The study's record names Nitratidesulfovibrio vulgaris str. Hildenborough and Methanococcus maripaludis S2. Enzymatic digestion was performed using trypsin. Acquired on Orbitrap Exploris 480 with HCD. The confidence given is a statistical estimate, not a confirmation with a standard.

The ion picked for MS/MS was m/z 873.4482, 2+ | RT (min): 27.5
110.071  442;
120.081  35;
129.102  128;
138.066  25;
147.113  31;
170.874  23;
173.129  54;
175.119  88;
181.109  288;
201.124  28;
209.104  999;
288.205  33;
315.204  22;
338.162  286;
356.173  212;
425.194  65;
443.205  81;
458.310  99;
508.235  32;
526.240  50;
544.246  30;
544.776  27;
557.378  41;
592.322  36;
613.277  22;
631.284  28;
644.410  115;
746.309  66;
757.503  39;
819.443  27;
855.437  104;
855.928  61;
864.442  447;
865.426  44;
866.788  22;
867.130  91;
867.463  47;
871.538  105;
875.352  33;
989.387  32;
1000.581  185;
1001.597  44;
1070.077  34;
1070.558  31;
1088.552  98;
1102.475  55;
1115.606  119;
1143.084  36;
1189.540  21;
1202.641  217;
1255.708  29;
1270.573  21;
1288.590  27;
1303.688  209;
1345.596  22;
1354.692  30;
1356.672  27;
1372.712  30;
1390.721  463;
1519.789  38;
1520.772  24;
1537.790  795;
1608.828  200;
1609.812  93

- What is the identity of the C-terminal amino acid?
  R, that is, arginine.

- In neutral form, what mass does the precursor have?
  It comes to 1744.882 Da, via (m/z − 1.00728) × 2.

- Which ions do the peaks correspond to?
    175.12 y1
  288.21 y2
  458.31 y4
  557.38 y5
  644.41 y6
  871.54 y8
  1000.58 y9
  1115.61 y10
  1202.64 y11
  1303.69 y12
  1390.72 y13
  1537.79 y14
  1608.83 y15
  209.10 b2
  356.17 b3
  443.21 b4
  631.28 b6
  746.31 b7
  875.35 b8
  1102.48 b10
  1288.59 b12
  1345.60 b13
  1372.71 y13-H2O
  1519.79 y14-H2O
  1520.77 y14-NH3
  338.16 b3-H2O
  425.19 b4-H2O
  526.24 b5-H2O
  613.28 b6-H2O
  1270.57 b12-H2O
  181.11 a2
  864.44 parent-H2O++
  173.13 internal-LS-CO
  201.12 internal-LS
  110.07 immonium H
  120.08 immonium F

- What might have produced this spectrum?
  HAFSTSDENLSVGILR
How sure: high, 99%

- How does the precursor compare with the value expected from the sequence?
  The expected m/z is 873.4445, making the error +4.3 ppm.